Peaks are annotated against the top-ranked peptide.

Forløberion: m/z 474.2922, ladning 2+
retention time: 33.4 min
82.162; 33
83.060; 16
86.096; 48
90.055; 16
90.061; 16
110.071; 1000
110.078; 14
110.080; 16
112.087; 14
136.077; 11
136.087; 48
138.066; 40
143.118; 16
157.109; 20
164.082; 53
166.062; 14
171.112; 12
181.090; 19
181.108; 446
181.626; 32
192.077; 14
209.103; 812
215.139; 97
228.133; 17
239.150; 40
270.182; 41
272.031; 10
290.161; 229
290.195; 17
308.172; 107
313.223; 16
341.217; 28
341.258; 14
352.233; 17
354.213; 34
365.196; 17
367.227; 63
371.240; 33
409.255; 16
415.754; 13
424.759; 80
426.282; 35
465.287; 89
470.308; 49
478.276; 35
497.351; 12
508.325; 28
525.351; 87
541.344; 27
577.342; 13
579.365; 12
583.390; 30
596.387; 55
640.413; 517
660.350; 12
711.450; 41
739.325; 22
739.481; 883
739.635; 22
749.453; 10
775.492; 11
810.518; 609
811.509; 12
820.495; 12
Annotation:
imm(L/I): 86.096
imm(H): 110.071
imm(R-NH3): 112.087
internal AV-CO: 143.118
internal AV: 171.112
a2: 181.108
b2: 209.103
y2: 215.139
internal AVG: 228.133
internal VGL: 270.182
b3-H2O: 290.161
b3: 308.172
internal AVGL: 341.217
y3-NH3: 354.213
b4: 365.196
b7++: 367.227
y3: 371.240
b8++: 415.754
internal GLVR: 426.282
precursor-H2O++: 465.287
y4: 470.308
b5: 478.276
b6: 577.342
y5: 583.390
y6: 640.413
y7: 739.481
y8: 810.518
Ranking:
1) HAVGLVRPV	high, 99%
Modifications: none | Precursor error: -1.5 ppm | Explained intensity: 85% | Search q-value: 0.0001 | Cleavage: one end was not made by the enzyme

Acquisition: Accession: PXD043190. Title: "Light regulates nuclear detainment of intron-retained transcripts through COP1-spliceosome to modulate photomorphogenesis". Source species: Arabidopsis thaliana. Protease for the digest: trypsin. Fragmentation: HCD; instrument: Orbitrap Fusion.